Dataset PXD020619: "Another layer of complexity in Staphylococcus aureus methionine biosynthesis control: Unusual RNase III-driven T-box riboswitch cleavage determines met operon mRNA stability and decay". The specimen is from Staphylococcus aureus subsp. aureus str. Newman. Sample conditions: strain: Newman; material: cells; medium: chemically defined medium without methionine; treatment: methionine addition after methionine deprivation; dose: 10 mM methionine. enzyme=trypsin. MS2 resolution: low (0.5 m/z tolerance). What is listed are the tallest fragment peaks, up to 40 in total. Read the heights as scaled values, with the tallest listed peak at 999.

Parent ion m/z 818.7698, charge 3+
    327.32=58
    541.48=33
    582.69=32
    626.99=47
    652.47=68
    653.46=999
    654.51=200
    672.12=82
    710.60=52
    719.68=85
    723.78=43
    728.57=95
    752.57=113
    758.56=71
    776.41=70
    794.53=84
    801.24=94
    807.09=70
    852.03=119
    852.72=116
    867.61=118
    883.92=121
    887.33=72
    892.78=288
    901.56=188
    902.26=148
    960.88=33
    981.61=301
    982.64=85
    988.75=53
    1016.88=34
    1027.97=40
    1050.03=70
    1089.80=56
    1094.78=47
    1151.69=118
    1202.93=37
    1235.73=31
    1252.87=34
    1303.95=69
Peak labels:
653.46 y6
327.32 y6++
752.57 y7 +V
867.61 y8 +D
981.61 y9 +N
1094.78 y10 +I
1151.69 y11 +G
1252.87 y12 +T
626.99 y12++
988.75 y19++
960.88 b10
1089.80 b11 +E
1202.93 b12 +I
1303.95 b13 +T
652.47 b13++
794.53 b16++ +GIN
852.03 b17++ +D
901.56 b18++ +V
1235.73 y12-NH3
672.12 b14-H2O++
728.57 b15-H2O++
892.78 b18-H2O++
654.51 y6 isotope
982.64 y9 isotope
Rank 1: IK(+8)TAGPSTPVEITGINDVPQAGDR(+10), 99%
Modifications: a heavy SILAC label on K2 and a heavy SILAC label on R24; Theoretical neutral mass: 2453.2881 Da; Precursor error: -0.2 ppm; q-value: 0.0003; Protein's organism: Staphylococcus aureus; Measured neutral mass: 2453.288 Da; Residues whose order the peaks leave open: I1-G5, P6-V10, P19-R24